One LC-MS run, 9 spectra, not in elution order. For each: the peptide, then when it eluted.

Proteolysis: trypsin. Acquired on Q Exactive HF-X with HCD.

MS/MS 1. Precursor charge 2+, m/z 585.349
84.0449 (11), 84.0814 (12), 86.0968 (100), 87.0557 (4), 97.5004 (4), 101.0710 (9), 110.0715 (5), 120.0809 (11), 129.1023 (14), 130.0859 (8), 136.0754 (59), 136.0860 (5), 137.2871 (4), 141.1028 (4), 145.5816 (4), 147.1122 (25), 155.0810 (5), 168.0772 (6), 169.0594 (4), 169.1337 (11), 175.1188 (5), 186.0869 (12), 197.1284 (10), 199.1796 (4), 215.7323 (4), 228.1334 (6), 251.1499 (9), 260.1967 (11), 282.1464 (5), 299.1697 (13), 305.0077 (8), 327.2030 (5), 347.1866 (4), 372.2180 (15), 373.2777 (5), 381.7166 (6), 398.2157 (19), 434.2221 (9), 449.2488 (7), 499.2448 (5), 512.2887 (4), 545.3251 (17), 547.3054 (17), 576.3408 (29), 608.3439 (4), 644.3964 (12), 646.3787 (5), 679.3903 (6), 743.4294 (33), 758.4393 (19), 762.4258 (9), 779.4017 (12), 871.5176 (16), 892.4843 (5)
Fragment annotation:
- y1, 147.11
- y2, 260.20
- y3, 373.28
- y5, 545.33
- y6, 644.40
- y7, 758.44
- y8, 871.52
- b2, 186.09
- b3, 299.17
- y1-H2O, 129.10
- y1-NH3, 130.09
- b2-H2O, 168.08
- b2-NH3, 169.06
- b3-NH3, 282.15
- b6-NH3, 608.34
- b8-H2O, 779.40
- b9-H2O, 892.48
- a1, 101.07
- precursor-H2O^2, 576.34
- int LN, 228.13
- int LNV, 327.20
- imm(Q-NH3), 84.04
- imm(K-NH3), 84.08
- imm(L/I), 86.10
- imm(N), 87.06
ID: QGLLNVGDIIK
Confidence in the match: confident, 99%
Likely interfering peptide: IHFPLATYAPVISAEK/3 at m/z 586.33, with b2 251.15, b3 398.22, y4 434.22, y5 547.31, y6 646.38, b6 679.39, y7 743.43
RT: 78.3 min

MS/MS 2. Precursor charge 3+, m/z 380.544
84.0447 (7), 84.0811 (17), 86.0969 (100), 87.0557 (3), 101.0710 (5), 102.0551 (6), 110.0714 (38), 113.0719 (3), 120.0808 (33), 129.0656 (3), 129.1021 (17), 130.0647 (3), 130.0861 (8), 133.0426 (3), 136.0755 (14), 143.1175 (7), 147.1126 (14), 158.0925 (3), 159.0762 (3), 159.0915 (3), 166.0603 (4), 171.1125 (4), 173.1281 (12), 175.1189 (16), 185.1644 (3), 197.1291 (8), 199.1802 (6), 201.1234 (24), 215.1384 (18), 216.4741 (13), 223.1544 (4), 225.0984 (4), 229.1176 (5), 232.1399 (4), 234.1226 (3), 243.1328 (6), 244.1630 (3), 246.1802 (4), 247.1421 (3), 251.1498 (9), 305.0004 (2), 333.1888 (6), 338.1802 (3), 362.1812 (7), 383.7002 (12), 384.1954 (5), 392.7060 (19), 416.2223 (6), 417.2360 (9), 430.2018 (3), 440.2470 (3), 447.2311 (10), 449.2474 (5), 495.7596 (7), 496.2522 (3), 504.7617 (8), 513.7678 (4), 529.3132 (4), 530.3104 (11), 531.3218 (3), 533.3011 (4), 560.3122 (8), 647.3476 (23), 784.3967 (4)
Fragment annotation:
- y1, 175.12
- y2, 232.14
- y3, 333.19
- y4, 447.23
- y5, 560.31
- y6, 647.35
- y7, 784.40
- y7^2, 392.71
- y8^2, 449.25
- y9^2, 513.77
- b2, 243.13
- b4^2, 247.14
- y1-NH3, 158.09
- y4-NH3, 430.20
- y7-H2O^2, 383.70
- y7-NH3^2, 384.20
- y8-H2O^2, 440.25
- y9-H2O^2, 504.76
- a2, 215.14
- int TG, 159.08
- int SL-CO, 173.13
- int SL, 201.12
- int LH-CO, 223.15
- int HS, 225.10
- int LH, 251.15
- int LHS, 338.18
- imm(E-H2O), 84.04
- imm(L/I), 86.10
- imm(N), 87.06
- imm(E), 102.06
- imm(H), 110.07
ID: LELHSLNTGR
Confidence in the match: confident, 99%
RT: 41.0 min

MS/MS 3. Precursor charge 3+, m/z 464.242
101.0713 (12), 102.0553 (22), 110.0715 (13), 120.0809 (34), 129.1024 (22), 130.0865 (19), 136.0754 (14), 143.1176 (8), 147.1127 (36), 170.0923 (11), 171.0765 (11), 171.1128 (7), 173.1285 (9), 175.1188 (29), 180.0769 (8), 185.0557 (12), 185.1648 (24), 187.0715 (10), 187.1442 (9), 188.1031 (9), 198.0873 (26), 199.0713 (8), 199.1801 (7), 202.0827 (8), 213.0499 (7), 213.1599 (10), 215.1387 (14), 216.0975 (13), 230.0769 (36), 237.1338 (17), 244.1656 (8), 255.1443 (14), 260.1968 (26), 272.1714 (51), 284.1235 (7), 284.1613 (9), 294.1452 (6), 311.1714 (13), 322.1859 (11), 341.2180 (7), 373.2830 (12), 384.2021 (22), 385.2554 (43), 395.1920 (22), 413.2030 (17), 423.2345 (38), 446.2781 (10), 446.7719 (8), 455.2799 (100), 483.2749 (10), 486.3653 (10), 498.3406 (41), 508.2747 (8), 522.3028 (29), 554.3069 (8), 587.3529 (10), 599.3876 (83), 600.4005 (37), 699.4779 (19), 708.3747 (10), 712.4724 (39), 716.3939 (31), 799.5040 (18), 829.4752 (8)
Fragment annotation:
- y1, 175.12
- y2, 322.19
- y3, 423.23
- y4, 522.30
- y6, 708.37
- b2, 237.13
- b3, 384.20
- b4, 483.27
- b5, 554.31
- imm(E), 102.06
- imm(H), 110.07
- imm(F), 120.08
ID: VHFVAEGEVTFR
Confidence in the match: confident, 99%
RT: 56.4 min

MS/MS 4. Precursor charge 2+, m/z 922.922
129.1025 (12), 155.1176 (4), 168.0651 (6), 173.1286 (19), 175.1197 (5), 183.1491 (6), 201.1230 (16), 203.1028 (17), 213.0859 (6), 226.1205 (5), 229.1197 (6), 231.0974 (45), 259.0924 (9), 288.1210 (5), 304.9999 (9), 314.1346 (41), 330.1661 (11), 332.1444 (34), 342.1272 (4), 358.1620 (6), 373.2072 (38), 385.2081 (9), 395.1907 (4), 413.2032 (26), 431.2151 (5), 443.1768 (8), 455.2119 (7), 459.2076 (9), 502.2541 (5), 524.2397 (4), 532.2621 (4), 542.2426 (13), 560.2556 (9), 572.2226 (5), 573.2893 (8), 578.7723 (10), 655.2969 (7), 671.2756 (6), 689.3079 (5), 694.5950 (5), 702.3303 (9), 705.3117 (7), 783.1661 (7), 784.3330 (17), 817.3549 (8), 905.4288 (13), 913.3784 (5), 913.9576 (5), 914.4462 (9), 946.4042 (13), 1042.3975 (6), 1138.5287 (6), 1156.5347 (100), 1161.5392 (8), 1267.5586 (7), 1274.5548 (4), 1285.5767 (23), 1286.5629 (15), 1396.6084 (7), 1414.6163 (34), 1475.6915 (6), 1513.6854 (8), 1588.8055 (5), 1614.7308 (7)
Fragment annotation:
- y3, 373.21
- y4, 502.25
- y5, 573.29
- y6, 702.33
- y7, 817.35
- y8, 946.40
- y10, 1156.53
- y10^2, 578.77
- y11, 1285.58
- y12, 1414.62
- y13, 1513.69
- y14, 1614.73
- b2, 231.10
- b3, 332.14
- b4, 431.22
- b5, 560.26
- b6, 689.31
- y1-H2O, 129.10
- y10-H2O, 1138.53
- y11-H2O, 1267.56
- y12-H2O, 1396.61
- b2-H2O, 213.09
- b3-H2O, 314.13
- b4-H2O, 413.20
- b5-H2O, 542.24
- a2, 203.10
- a5, 532.26
- int TV-CO, 173.13
- int TV, 201.12
- int VE, 229.12
- int EE, 259.09
- int ETV, 330.17
- int VEE, 358.16
- int VEEP, 455.21
- int ETVE, 459.21
- int PIEDEA, 655.30
ID: TETVEEPIEDEAEPEK
Confidence in the match: confident, 99%
RT: 46.0 min

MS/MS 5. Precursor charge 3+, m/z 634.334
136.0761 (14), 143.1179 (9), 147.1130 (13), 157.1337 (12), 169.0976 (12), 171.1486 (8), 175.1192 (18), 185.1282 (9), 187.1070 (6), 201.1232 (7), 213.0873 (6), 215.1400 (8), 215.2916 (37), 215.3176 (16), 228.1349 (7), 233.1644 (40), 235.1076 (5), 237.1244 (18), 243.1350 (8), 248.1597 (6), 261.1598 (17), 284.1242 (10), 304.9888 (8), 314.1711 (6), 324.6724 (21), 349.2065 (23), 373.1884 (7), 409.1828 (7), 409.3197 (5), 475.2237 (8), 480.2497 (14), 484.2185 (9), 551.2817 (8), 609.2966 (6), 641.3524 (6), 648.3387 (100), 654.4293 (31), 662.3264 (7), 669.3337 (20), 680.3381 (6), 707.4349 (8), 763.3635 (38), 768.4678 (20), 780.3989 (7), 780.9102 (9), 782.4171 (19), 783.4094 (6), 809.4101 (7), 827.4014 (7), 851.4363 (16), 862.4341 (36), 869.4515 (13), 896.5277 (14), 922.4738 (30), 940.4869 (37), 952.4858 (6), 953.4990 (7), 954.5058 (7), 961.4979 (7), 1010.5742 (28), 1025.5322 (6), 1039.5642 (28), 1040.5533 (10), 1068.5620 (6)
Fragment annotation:
- y1, 147.11
- y2, 248.16
- y3, 349.21
- y4, 480.25
- y5, 551.28
- y6, 648.34
- y6^2, 324.67
- y7, 763.36
- y8, 862.43
- y9, 961.50
- b2, 261.16
- b6, 669.33
- b7, 782.42
- b8, 869.45
- b9, 940.49
- b10, 1039.56
- b8-H2O, 851.44
- b9-H2O, 922.47
- a2, 233.16
- int PA, 169.10
- int LS, 201.12
- int DP, 213.09
- int EL-CO, 215.14
- int EL, 243.14
- int DPA, 284.12
- int VVD, 314.17
- int AAHE, 409.18
ID: IFAAHELSAVVDPAMTTK
Confidence in the match: confident, 99%
RT: 70.5 min

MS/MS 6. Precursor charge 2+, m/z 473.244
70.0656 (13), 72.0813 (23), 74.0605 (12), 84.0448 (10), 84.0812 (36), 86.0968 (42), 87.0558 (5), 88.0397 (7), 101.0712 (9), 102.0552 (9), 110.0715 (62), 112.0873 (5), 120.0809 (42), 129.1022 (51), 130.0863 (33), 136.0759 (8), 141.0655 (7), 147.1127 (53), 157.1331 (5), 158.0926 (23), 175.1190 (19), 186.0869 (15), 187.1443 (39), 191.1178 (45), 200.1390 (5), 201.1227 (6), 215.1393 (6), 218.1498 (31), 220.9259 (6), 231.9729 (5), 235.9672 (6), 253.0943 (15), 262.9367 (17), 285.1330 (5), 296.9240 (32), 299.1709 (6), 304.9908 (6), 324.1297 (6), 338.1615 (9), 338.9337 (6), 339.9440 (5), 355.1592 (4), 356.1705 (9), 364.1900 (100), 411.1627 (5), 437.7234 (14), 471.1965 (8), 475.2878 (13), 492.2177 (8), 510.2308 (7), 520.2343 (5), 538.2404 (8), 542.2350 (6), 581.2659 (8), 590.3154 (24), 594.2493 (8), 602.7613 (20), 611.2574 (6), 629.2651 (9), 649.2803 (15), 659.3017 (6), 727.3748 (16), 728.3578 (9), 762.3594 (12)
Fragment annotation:
- y1, 147.11
- y2, 218.15
- y5, 475.29
- y6, 590.32
- y7, 727.37
- y7^2, 364.19
- y8^2, 437.72
- b3, 356.17
- b4, 471.20
- b5, 542.24
- b6, 629.27
- y1-H2O, 129.10
- y1-NH3, 130.09
- y2-H2O, 200.14
- y2-NH3, 201.12
- b3-H2O, 338.16
- b6-H2O, 611.26
- a2, 191.12
- int HD, 253.09
- int FH, 285.13
- int HDA, 324.13
- int HDAS, 411.16
- imm(V), 72.08
- imm(K-NH3), 84.08
- imm(D), 88.04
- imm(H), 110.07
- imm(F), 120.08
ID: AFHDASVAK
Confidence in the match: confident, 99%
RT: 21.5 min

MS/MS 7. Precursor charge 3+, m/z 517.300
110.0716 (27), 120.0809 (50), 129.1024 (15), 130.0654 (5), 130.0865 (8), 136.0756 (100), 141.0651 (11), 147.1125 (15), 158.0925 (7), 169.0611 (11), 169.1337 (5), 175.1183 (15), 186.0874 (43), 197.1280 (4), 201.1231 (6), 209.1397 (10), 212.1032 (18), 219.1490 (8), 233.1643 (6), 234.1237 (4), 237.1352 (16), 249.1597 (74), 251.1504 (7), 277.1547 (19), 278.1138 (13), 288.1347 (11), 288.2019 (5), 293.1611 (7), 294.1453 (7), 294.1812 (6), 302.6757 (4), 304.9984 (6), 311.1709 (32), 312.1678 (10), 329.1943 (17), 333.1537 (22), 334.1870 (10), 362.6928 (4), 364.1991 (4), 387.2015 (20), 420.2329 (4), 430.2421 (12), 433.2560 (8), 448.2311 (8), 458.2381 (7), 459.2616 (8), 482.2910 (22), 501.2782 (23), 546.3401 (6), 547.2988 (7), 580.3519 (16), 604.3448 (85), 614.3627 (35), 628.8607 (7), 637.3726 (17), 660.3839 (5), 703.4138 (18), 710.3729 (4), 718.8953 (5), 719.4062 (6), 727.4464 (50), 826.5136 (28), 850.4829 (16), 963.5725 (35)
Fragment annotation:
- y1, 175.12
- y3, 329.19
- y4, 430.24
- y5, 501.28
- y6, 614.36
- y7, 727.45
- y8, 826.51
- y9, 963.57
- y9^2, 482.29
- y11^2, 580.35
- y12^2, 637.37
- b2, 277.15
- b6^2, 362.69
- y1-NH3, 158.09
- y3-NH3, 312.17
- y12-NH3^2, 628.86
- a2, 249.16
- int PV-CO, 169.13
- int PV, 197.13
- int VH-CO, 209.14
- int NP, 212.10
- int VH, 237.14
- int YN, 278.11
- int NPV, 311.17
- int PVH, 334.19
- int PVHV, 433.26
- int NPVH, 448.23
- int PVHVI, 546.34
- imm(H), 110.07
- imm(Y), 136.08
ID: LYNPVHVIIATPGR
Confidence in the match: confident, 99%
Likely interfering peptide: ANFVPNVFK/2 at m/z 518.29, with y1 147.11, b2 186.09, y2 294.18, b3 333.15, y5 604.34, y6 703.41, y7 850.48
RT: 67.0 min

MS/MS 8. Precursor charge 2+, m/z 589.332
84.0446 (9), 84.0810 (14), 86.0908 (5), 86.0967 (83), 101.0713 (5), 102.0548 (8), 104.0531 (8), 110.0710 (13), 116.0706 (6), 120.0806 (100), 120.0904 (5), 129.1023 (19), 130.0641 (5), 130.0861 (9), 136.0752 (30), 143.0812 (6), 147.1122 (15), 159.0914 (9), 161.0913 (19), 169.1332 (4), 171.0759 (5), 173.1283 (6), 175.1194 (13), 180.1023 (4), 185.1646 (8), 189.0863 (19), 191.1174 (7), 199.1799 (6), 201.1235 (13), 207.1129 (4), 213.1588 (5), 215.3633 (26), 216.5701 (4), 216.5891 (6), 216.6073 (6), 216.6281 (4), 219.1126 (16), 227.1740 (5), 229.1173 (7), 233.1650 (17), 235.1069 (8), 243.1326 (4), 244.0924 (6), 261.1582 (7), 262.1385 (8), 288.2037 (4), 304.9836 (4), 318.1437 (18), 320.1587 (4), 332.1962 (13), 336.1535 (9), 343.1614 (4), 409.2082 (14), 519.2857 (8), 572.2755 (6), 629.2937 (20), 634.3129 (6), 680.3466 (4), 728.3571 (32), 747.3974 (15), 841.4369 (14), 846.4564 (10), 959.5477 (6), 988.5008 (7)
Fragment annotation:
- y1, 175.12
- y2, 288.20
- y5, 519.29
- y6, 634.31
- y7, 747.40
- y8, 846.46
- y9, 959.55
- b2, 219.11
- b3, 332.20
- a2, 191.12
- imm(L/I), 86.10
- imm(F), 120.08
ID: FALVIDGSSLR
Confidence in the match: confident, 99%
RT: 73.2 min

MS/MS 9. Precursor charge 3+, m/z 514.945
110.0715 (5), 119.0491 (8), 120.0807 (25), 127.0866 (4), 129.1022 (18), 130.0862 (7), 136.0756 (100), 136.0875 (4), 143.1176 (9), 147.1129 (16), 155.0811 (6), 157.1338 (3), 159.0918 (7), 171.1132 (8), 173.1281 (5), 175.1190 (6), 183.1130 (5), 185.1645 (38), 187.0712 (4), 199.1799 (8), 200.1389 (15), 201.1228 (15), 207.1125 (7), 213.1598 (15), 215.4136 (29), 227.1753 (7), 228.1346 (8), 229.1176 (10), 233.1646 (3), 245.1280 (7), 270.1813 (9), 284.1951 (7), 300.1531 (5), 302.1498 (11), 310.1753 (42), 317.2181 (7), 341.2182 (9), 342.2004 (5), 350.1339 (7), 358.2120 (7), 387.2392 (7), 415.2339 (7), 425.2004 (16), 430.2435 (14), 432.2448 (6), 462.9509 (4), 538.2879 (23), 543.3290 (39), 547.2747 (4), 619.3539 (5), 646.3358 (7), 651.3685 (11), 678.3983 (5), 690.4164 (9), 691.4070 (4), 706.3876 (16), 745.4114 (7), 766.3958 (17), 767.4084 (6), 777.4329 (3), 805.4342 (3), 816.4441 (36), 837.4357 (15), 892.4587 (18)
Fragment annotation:
- y1, 147.11
- y2, 310.18
- y3, 425.20
- y4, 538.29
- y5, 651.37
- y6, 766.40
- y7, 837.44
- b4, 430.24
- b5, 543.33
- b6, 706.39
- b7, 777.43
- b8, 892.46
- y1-H2O, 129.10
- y1-NH3, 130.09
- b4-NH3^2, 207.11
- a6, 678.40
- int GP-CO, 127.09
- int GP, 155.08
- int AD, 187.07
- int IL-CO, 199.18
- int DI-CO, 201.12
- int IL, 227.18
- int DI, 229.12
- int PF, 245.13
- int ADI, 300.15
- int GPF, 302.15
- int DIL, 342.20
- int YAD, 350.13
- int PFI, 358.21
- int GPFI, 415.23
- imm(F), 120.08
- imm(Y), 136.08
ID: KGPFIYADILDYK
Confidence in the match: confident, 99%
RT: 77.9 min